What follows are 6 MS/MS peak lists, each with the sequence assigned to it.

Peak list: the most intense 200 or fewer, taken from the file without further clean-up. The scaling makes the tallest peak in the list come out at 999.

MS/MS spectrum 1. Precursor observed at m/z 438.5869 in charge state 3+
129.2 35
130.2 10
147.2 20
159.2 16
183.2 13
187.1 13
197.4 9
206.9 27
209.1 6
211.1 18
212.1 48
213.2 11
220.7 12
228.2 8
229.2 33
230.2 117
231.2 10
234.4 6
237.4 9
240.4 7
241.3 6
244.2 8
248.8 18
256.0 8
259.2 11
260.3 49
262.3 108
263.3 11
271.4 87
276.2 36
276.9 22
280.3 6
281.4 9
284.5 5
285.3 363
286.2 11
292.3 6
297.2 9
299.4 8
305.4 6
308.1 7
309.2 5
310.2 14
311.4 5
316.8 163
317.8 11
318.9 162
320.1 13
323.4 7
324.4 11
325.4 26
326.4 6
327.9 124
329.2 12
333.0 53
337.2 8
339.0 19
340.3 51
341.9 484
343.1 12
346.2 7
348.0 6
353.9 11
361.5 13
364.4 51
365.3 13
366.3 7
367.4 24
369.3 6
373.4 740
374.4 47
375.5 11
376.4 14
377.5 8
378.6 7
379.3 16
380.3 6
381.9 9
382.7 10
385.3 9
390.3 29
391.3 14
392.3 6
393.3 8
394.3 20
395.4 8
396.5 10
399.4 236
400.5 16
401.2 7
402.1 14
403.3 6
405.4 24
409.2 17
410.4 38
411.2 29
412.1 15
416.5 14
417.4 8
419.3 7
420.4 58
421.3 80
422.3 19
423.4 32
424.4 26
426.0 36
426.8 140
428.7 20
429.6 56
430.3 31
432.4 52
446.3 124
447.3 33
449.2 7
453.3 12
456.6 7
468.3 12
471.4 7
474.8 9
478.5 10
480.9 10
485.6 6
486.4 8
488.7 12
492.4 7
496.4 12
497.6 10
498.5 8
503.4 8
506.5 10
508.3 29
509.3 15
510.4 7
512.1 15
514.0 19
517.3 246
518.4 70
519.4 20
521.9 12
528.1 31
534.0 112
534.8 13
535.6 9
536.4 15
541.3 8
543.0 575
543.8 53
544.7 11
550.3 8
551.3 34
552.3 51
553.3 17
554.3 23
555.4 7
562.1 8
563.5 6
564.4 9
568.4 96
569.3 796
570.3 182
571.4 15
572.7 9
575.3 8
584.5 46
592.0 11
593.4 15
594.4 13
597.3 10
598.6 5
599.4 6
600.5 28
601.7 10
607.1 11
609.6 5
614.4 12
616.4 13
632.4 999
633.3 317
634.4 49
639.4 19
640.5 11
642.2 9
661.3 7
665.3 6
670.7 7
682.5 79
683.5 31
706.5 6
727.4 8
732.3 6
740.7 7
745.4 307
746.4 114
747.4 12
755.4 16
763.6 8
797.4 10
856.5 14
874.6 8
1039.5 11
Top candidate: TKPLEIDAWLK
Chance of being right: 0.99
Explained peaks: 632.4 (y_5) | 569.3 (b_5) | 373.4 (y_6^2) | 543.0 (y_9^2) | 341.9 (b_6^2) | 285.3 (b_5^2) | 633.3 (y_5 M+1) | 745.4 (y_6) | 517.3 (y_4) | 399.4 (b_7^2) | 570.3 (b_5 M+1) | 316.8 (y_5^2) | 446.3 (y_3) | 230.2 (b_2) | 746.4 (y_6 M+1) | 534.0 (y_9-H2O^2) | 682.5 (b_6) | 518.4 (y_4 M+1) | 552.3 (b_5-NH3) | 260.3 (y_2) | 584.5 (b_10^2) | 129.2 (y_1-H2O) | 551.3 (b_5-H2O) | 447.3 (y_3 M+1) | 683.5 (b_6 M+1) | 553.3 (b_5-NH3 M+1)

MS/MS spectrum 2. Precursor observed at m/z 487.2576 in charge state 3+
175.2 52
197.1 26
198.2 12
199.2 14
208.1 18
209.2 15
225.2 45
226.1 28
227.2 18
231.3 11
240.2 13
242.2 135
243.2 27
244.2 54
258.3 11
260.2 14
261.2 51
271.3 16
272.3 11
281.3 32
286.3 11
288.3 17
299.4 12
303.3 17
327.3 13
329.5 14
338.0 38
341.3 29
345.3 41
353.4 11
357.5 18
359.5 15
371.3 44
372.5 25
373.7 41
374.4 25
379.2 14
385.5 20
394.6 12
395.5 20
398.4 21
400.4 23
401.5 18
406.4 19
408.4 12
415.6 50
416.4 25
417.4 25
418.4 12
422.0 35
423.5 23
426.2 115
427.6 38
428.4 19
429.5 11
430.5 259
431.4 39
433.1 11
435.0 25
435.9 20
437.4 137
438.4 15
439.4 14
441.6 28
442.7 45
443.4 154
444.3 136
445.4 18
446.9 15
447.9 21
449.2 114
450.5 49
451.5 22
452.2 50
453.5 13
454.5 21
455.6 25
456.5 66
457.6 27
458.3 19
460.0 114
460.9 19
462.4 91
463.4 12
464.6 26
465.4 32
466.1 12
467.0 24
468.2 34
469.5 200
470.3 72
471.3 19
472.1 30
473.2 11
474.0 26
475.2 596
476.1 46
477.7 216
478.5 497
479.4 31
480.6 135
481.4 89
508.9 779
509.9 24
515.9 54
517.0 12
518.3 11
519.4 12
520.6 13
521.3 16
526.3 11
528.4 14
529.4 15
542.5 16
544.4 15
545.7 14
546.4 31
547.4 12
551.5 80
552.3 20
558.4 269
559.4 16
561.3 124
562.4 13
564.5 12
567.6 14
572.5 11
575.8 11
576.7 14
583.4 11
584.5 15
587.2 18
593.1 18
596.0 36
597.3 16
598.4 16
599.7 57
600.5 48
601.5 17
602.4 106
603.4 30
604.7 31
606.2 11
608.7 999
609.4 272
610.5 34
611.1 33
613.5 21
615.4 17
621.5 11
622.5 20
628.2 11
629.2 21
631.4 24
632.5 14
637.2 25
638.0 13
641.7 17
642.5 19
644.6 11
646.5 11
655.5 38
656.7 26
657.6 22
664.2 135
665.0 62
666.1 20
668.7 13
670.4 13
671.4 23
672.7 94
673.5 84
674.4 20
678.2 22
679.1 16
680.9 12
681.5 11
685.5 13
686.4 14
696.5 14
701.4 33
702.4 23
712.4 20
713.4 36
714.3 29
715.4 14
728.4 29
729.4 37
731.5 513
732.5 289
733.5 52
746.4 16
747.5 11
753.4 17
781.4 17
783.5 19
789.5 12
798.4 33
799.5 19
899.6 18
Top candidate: GGETVGNVGKPAVM[Oxidation]K
Chance of being right: 0.99
Explained peaks: 608.7 (y_12^2) | 508.9 (y_10^2) | 558.4 (y_11^2) | 480.6 (y_9^2) | 561.3 (y_5) | 426.2 (b_5-H2O) | 562.4 (y_5 M+1)

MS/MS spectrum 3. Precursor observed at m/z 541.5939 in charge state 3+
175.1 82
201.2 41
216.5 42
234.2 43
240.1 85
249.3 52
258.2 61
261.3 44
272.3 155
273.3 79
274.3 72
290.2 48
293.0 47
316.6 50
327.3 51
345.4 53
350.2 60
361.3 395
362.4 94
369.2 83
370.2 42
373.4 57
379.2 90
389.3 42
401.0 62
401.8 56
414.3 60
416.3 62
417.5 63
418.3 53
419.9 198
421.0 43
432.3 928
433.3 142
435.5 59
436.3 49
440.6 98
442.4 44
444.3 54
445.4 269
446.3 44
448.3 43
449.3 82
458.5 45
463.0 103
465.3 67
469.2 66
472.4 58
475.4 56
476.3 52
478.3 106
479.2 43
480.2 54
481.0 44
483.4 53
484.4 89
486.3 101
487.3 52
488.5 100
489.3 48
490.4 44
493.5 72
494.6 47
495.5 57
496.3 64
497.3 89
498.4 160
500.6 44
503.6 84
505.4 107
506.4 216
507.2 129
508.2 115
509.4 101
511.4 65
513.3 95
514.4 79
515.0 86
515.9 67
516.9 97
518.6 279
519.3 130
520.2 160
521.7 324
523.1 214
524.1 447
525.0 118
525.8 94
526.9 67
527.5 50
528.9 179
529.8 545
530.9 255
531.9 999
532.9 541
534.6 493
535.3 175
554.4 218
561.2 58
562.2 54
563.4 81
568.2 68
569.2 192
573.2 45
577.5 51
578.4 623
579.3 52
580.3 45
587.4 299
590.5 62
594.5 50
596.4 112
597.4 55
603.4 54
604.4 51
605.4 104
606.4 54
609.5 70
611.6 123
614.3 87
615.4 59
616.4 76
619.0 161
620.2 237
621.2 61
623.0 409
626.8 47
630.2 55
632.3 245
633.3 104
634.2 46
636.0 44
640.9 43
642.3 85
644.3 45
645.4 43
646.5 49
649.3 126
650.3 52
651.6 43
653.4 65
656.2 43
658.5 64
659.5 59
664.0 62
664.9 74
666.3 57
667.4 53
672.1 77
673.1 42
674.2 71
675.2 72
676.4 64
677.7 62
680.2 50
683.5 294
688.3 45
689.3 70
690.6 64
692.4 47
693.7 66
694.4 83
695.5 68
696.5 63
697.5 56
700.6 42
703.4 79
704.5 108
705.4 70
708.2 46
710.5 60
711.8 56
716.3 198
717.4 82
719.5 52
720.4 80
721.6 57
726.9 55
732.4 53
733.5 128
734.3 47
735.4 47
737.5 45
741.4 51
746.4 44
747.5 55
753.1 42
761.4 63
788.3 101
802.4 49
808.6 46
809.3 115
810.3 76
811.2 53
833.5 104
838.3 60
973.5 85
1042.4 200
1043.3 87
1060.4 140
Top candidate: EQEEAFKESLAADR
Chance of being right: 0.99
Explained peaks: 432.3 (y_4) | 623.0 (b_11-H2O^2) | 361.3 (y_3) | 587.4 (b_5 or b_10-H2O^2) | 683.5 (y_12^2) | 445.4 (y_8^2) | 632.3 (y_6 or b_11^2) | 554.4 (y_10^2) | 569.2 (b_5-H2O) | 619.0 (y_11^2) | 433.3 (y_4 M+1) | 596.4 (b_10^2) | 362.4 (y_3 M+1) | 240.1 (b_2-H2O) | 369.2 (b_3-H2O) | 175.1 (y_1) | 761.4 (y_7) | 258.2 (b_2) | 290.2 (y_2)

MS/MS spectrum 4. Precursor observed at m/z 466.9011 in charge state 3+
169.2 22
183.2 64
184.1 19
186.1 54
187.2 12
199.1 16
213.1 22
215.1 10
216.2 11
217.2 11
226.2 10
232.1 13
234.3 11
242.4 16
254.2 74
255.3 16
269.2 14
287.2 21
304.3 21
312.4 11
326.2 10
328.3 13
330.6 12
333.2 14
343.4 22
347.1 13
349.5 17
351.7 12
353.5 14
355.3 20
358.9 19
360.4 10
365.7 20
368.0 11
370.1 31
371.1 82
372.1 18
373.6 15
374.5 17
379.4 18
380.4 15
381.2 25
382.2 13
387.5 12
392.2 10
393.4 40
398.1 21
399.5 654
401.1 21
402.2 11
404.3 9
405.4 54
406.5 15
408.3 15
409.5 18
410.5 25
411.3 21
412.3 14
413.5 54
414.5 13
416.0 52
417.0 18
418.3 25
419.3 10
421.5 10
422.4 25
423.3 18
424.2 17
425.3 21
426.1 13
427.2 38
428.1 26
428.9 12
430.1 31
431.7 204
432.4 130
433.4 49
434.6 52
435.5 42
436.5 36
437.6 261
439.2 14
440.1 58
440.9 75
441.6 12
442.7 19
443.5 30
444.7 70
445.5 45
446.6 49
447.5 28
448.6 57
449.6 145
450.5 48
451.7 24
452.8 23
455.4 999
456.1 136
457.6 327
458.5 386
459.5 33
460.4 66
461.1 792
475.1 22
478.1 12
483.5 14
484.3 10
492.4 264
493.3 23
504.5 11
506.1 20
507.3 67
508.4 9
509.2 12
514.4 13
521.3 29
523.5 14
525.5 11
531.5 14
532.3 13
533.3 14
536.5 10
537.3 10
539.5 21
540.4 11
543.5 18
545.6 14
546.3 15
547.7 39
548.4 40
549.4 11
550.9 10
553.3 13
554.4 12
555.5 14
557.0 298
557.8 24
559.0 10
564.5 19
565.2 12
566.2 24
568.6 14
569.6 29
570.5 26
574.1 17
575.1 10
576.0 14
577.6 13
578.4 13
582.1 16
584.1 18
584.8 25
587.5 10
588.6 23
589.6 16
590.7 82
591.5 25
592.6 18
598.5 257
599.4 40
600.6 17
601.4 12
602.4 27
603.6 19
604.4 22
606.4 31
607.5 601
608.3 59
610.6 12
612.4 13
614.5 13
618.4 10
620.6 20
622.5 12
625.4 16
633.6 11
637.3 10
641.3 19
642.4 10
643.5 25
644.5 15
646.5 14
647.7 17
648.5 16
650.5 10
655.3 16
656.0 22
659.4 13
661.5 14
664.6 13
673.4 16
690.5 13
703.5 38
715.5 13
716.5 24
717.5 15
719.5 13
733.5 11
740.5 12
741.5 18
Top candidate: ANTEDKPPLEER
Chance of being right: 0.98
Explained peaks: 461.1 (p-H2O^3) | 607.5 (y_10^2) | 557.0 (y_9^2) | 492.4 (y_8^2) | 598.5 (y_10-H2O^2) | 371.1 (y_6^2) | 186.1 (b_2)

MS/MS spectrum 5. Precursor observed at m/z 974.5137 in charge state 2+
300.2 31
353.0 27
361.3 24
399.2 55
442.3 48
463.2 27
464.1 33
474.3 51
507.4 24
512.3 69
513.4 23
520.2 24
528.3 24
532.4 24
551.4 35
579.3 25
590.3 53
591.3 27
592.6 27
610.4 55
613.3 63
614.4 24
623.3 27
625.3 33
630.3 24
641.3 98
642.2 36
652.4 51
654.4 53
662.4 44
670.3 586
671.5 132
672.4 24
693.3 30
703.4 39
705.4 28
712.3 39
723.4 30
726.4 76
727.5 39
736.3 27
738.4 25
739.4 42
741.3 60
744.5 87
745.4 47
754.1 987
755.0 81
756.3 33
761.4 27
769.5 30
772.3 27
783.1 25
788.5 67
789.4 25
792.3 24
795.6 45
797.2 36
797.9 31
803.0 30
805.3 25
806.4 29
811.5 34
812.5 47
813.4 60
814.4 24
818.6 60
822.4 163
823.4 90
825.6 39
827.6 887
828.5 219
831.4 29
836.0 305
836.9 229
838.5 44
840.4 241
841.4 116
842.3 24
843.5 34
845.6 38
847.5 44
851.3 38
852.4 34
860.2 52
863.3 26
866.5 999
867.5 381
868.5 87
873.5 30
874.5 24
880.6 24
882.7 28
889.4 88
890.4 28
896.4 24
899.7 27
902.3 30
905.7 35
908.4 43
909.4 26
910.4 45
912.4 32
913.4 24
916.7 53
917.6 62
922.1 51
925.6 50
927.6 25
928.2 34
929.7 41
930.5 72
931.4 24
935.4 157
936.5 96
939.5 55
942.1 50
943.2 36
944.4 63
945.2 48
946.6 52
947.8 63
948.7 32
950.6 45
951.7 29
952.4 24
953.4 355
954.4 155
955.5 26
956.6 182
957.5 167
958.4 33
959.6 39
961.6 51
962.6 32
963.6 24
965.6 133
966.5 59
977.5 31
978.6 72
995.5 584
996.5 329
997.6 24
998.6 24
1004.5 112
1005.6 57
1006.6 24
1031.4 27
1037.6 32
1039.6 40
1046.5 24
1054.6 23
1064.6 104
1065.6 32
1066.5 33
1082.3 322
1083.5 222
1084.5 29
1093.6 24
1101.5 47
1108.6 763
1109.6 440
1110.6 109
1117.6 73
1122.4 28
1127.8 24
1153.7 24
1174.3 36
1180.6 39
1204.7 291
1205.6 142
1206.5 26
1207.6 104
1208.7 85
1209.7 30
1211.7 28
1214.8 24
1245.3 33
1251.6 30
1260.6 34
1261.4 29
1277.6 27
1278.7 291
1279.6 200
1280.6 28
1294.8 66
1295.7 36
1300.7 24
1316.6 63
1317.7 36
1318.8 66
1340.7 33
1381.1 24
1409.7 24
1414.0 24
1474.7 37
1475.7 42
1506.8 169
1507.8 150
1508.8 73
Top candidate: FFFPDSVIEPVPVGQAAK
Chance of being right: 0.99
Explained peaks: 866.5 (y_9) | 754.1 (y_15^2) | 827.6 (y_16^2) | 1108.6 (y_11) | 670.3 (y_7) | 995.5 (y_10) | 1109.6 (y_11 M+1) | 867.5 (y_9 M+1) | 953.4 (b_8) | 996.5 (y_10 M+1) | 1082.3 (b_9) | 1278.7 (b_11) | 840.4 (b_7) | 1083.5 (b_9 M+1) | 1279.6 (b_11 M+1) | 1506.8 (y_15) | 822.4 (b_7-H2O) | 935.4 (b_8-H2O) | 954.4 (b_8 M+1) | 1507.8 (y_15 M+1) | 965.6 (p-H2O^2) | 671.5 (y_7 M+1) | 841.4 (b_7 M+1) | 1064.6 (b_9-H2O) | 1207.6 (y_12) | 936.5 (b_8-H2O M+1) | 823.4 (b_7-H2O M+1) | 1208.7 (y_12 M+1) | 1294.8 (y_13) | 741.3 (b_6) | 399.2 (y_4-H2O) | 474.3 (y_5) | 1475.7 (b_13 M+1) | 1474.7 (b_13) | 1295.7 (y_13 M+1) | 1260.6 (b_11-H2O) | 1065.6 (b_9-H2O M+1) | 977.5 (y_10-H2O) | 1261.4 (b_11-H2O M+1) | 1409.7 (y_14)

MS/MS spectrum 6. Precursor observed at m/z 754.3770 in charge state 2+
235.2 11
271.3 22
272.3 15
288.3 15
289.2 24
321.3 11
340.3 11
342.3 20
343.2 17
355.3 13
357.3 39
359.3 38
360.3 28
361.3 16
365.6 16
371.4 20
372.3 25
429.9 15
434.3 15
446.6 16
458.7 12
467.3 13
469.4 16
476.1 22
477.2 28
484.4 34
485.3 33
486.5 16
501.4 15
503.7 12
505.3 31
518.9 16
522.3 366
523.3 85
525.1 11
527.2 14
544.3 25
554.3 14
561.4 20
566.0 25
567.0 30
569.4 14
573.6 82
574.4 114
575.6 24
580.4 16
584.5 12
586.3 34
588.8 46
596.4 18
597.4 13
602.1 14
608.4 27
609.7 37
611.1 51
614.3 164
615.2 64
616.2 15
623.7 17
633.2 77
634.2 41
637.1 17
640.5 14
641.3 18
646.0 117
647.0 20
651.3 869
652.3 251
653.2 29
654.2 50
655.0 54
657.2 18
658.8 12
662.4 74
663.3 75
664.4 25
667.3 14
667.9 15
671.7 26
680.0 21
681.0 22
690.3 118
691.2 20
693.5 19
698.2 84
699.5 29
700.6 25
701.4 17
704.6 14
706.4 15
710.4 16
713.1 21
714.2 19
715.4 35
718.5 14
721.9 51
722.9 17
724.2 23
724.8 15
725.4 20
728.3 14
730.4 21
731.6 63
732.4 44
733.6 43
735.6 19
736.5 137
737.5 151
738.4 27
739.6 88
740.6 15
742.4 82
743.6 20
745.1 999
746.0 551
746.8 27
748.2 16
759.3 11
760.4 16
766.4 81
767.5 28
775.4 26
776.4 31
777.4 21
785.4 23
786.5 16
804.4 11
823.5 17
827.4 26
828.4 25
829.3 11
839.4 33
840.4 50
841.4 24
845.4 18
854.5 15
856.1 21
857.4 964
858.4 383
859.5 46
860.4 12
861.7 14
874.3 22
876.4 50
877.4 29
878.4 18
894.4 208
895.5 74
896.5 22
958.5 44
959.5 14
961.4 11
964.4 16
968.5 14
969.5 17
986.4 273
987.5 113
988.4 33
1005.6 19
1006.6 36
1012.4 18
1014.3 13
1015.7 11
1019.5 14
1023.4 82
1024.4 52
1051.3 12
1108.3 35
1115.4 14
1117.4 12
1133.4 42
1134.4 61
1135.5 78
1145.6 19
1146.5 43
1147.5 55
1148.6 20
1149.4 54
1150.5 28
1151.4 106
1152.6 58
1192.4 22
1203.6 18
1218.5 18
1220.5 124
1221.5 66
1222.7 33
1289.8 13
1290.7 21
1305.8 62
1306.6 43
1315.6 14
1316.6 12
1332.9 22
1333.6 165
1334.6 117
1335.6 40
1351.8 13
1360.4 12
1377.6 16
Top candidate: ISRQEQDEYAIR
Chance of being right: 0.99
Explained peaks: 745.1 (p-H2O^2) | 857.4 (b_7) | 651.3 (y_5) | 858.4 (b_7 M+1) | 522.3 (y_4) | 986.4 (b_8) | 652.3 (y_5 M+1) | 894.4 (y_7) | 1333.6 (b_11) | 614.3 (b_5) | 1220.5 (b_10) | 1334.6 (b_11 M+1) | 987.5 (b_8 M+1) | 1151.4 (y_9) | 523.3 (y_4 M+1) | 698.2 (y_11^2) | 1023.4 (y_8) | 742.4 (b_6) | 766.4 (y_6) | 895.5 (y_7 M+1) | 1221.5 (b_10 M+1) | 615.2 (b_5 M+1) | 1152.6 (y_9 M+1) | 1149.4 (b_9) | 1024.4 (y_8 M+1) | 876.4 (y_7-H2O) | 840.4 (b_7-NH3) | 958.5 (a_8) | 357.3 (b_3) | 359.3 (y_3) | 586.3 (a_5) | 839.4 (b_7-H2O) | 505.3 (y_4-NH3) | 1150.5 (b_9 M+1) | 767.5 (y_6 M+1) | 841.4 (b_7-NH3 M+1) | 743.6 (b_6 M+1)

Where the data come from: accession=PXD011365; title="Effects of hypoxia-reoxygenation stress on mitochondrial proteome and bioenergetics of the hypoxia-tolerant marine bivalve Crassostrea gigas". Sample from Magallana gigas. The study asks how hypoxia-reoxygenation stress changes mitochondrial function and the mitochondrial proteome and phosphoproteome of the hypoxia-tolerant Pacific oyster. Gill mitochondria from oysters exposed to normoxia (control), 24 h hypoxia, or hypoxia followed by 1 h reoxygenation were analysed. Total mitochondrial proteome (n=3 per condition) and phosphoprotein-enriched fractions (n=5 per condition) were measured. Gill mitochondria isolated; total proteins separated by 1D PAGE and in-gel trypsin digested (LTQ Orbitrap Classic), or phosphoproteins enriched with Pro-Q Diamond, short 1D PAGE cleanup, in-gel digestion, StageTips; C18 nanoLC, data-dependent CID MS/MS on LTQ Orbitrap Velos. Digest: trypsin. Fragments were measured at unit resolution, so match them within 0.5 m/z.